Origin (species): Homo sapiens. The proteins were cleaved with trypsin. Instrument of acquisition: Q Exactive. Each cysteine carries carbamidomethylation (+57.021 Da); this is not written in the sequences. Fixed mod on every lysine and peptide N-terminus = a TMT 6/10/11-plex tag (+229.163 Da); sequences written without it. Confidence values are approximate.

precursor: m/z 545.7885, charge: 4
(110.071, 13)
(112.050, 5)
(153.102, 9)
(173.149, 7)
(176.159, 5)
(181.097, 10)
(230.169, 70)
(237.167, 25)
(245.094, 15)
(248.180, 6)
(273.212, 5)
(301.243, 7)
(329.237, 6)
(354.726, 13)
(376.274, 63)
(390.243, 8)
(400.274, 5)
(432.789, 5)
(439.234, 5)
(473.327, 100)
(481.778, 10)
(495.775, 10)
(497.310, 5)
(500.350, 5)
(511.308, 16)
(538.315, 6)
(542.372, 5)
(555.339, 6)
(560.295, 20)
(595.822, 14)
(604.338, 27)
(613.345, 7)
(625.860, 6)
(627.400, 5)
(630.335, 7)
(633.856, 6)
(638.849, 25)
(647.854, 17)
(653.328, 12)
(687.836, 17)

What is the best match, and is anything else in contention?
RRPS(+79.97)ALEADSPM(+15.99)APK [very high, 99%]

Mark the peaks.
473.327 y2 | 230.169 whole tag | 376.274 y1 | 604.338 b9-H3PO4²⁺ | 237.167 y2²⁺ | 560.295 b7²⁺ | 687.836 b10-H2O²⁺ | 647.854 b10-H3PO4²⁺ | 511.308 b7-H3PO4²⁺ | 245.094 internal PM(+15.99) | 354.726 b4-H3PO4²⁺ | 653.328 b9²⁺ | 495.775 b6²⁺ | 390.243 b5-H3PO4²⁺ | 542.372 b2 | 627.400 y4-CH4SO | 439.234 b5²⁺

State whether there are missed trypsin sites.
1, C-terminal to R1.

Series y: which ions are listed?
y1 and y2.

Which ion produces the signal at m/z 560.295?
m/z 560.295 is due to b7²⁺, that is, the first 7 residues (RRPSALE), charge 2+.